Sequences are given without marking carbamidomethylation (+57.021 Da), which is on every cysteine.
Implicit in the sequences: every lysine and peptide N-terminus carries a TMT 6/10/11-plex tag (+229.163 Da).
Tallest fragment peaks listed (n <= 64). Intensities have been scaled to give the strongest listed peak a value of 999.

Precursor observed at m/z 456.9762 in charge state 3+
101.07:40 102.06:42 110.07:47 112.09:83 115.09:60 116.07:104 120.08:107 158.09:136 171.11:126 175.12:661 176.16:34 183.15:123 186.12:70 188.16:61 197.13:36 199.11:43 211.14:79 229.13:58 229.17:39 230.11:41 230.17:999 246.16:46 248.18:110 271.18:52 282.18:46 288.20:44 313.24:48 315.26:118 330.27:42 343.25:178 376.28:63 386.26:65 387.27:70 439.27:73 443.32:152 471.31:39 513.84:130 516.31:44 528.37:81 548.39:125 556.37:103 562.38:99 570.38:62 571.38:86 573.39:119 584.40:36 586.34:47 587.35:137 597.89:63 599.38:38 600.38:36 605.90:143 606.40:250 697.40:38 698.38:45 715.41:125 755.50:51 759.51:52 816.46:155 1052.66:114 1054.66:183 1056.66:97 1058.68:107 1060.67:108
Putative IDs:
#1 LNVKPLAR	high
PTMs: only the fixed ones
Calculated monoisotopic mass: 1367.9018 Da
Precursor mass error: +3.6 ppm
Intensity explained: 43%
Cleavages seen: 4 of 7
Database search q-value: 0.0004
Source protein: Acetyl-CoA acetyltransferase, mitochondrial (Acat1, Q8QZT1)
Species: Mus musculus
Observed mass: 1367.907 Da
Fragment annotation: 230.17 is intact tag; 175.12 is y1; 343.25 is b1; 158.09 is y1-NH3; 513.84 is y7^2; 315.26 is a1; 556.37 is b3; 562.38 is b6^2; 571.38 is int NVK; 112.09 is immonium R-NH3; 528.37 is a3; 439.27 is y4-NH3; 229.13 is y2-NH3; 282.18 is int PLA; 246.16 is y2

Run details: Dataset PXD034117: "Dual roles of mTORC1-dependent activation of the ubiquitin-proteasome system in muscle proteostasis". Organism of origin: Mus musculus. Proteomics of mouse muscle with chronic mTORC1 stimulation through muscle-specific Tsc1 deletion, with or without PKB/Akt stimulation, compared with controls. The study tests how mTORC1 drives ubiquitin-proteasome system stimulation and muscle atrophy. Conditions of this sample: material: skeletal muscle. Digestion of the proteins employed trypsin. Instrument: Q Exactive HF.